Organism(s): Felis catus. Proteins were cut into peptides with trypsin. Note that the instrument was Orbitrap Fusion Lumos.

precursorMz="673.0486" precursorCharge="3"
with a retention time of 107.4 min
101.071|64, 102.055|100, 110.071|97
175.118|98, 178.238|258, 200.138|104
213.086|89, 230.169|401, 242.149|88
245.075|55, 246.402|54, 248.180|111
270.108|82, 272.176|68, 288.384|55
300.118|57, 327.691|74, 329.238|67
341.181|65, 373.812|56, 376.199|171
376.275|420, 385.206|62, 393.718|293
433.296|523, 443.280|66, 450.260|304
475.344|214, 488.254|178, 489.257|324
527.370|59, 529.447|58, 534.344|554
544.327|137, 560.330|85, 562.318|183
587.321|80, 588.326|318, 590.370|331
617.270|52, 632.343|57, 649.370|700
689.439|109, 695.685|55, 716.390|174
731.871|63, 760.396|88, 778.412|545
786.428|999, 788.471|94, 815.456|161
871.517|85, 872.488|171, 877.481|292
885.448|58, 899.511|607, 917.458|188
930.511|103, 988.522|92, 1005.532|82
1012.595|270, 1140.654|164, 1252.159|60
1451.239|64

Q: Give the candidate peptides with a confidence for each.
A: (+229.16)-VNTQNLLQVEN(+0.98)TGK(+229.16) [99%]

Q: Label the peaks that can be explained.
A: 101.07 -> Imm-Q; 102.06 -> Imm-E; 230.17 -> tag ion; 242.15 -> internal LQ; 245.08 -> internal EN(+0.98); 329.24 -> b1; 376.28 -> y1; 433.30 -> y2; 443.28 -> b2; 534.34 -> y3; 544.33 -> b3; 632.34 -> y4-NH3; 649.37 -> y4; 760.40 -> y5-H2O; 778.41 -> y5; 786.43 -> b5; 871.52 -> a6; 877.48 -> y6; 899.51 -> b6; 1005.53 -> y7; 1012.60 -> b7; 1140.65 -> b8